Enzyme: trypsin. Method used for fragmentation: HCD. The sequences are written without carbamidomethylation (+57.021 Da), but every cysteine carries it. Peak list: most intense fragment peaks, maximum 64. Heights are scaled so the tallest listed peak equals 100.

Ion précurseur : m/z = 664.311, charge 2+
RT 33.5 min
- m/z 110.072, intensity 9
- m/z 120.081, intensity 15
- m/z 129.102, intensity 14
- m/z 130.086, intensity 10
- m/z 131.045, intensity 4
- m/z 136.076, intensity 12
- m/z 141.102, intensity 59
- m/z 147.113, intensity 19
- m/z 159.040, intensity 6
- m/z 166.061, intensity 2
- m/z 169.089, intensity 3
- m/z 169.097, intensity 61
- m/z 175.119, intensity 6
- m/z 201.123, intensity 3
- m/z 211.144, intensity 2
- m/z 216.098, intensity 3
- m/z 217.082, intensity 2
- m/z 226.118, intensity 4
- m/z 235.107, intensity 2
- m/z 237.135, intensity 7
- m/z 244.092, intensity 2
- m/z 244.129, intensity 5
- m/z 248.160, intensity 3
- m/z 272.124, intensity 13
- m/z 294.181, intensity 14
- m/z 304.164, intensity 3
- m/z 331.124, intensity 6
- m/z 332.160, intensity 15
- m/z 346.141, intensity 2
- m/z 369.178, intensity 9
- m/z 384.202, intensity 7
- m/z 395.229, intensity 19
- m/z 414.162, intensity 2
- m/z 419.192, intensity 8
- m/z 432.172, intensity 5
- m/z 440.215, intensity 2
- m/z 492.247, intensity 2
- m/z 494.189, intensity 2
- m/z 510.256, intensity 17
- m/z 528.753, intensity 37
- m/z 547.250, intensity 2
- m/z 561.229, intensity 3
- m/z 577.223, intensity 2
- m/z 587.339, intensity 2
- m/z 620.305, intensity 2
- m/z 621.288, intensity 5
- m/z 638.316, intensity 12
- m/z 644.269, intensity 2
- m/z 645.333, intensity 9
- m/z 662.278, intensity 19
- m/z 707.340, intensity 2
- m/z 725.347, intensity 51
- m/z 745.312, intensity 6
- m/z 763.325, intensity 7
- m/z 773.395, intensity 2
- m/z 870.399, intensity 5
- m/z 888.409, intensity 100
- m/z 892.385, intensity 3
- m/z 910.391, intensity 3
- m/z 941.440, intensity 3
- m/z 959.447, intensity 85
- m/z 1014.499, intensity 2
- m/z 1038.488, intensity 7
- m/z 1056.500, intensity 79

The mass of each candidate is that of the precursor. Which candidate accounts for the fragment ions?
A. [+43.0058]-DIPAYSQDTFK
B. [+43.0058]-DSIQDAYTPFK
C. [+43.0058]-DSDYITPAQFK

A: [+43.0058]-DIPAYSQDTFK. How many b and y ions does each candidate match? 14 for A, 3 for B and 3 for C.

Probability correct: 0.90
Fragment ions:
147.113: y1
294.181: y2
395.229: y3
510.256: y4
638.316: y5
725.347: y6
888.409: y7
959.447: y8
1056.500: y9
528.753: y9(2+)
159.040: b1
272.124: b2
369.178: b3
440.215: b4
129.102: y1-H2O
130.086: y1-NH3
492.247: y4-H2O
620.305: y5-H2O
621.288: y5-NH3
707.340: y6-H2O
870.399: y7-H2O
941.440: y8-H2O
1038.488: y9-H2O
131.045: a1
244.129: a2
141.102: int. PA-CO
169.097: int. PA
211.144: int. IP
216.098: int. SQ
217.082: int. DT
235.107: int. AY
244.092: int. QD
331.124: int. SQD
332.160: int. PAY
419.192: int. PAYS
432.172: int. SQDT
494.189: int. YSQD
547.250: int. PAYSQ
662.278: int. PAYSQD
120.081: imm. F
136.076: imm. Y